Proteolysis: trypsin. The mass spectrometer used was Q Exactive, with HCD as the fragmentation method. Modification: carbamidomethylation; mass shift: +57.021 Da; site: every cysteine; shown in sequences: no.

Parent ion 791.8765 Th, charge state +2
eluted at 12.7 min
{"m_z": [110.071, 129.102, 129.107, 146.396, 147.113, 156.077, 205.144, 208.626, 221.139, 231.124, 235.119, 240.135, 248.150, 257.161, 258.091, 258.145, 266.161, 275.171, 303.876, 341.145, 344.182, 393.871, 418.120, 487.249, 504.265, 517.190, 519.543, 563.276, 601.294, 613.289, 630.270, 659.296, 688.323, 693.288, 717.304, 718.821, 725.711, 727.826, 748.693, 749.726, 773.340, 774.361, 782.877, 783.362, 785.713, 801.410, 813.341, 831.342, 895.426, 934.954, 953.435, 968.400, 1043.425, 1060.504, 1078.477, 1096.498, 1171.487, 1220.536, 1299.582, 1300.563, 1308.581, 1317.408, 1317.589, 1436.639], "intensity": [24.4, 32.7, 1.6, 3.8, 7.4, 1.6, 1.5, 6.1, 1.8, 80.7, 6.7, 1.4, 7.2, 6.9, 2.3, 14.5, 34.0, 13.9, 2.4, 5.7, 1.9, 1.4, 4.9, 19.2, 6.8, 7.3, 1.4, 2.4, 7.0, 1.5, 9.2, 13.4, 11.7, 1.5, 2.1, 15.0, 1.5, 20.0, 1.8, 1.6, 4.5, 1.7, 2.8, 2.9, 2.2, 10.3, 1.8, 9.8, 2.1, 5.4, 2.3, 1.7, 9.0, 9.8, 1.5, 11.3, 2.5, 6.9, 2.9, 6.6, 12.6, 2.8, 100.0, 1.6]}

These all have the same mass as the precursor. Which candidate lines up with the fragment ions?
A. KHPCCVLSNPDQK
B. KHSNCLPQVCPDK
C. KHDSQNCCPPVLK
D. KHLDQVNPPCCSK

Selected: A, KHPCCVLSNPDQK.

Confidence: confident, 99%
Marked peaks: 110.071: imm. H, 129.102: y1-H2O, 147.113: y1, 235.119: internal HP, 248.150: b2-H2O, 257.161: y2-H2O, 258.091: internal PC, 258.145: y2-NH3, 266.161: b2, 275.171: y2, 341.145: internal PDQ, 418.120: internal PCC, 487.249: y4, 517.190: internal PCCV, 601.294: y5, 630.270: internal PCCVL, 659.296: y11 2+, 688.323: y6, 717.304: internal PCCVLS, 718.821: b12 2+, 727.826: y12 2+, 782.877: prec-H2O 2+, 783.362: prec-NH3 2+, 801.410: y7, 895.426: b7, 1060.504: y9, 1078.477: b9-H2O, 1096.498: b9, 1220.536: y10, 1299.582: y11-H2O, 1300.563: y11-NH3, 1308.581: b11, 1317.589: y11, 1436.639: b12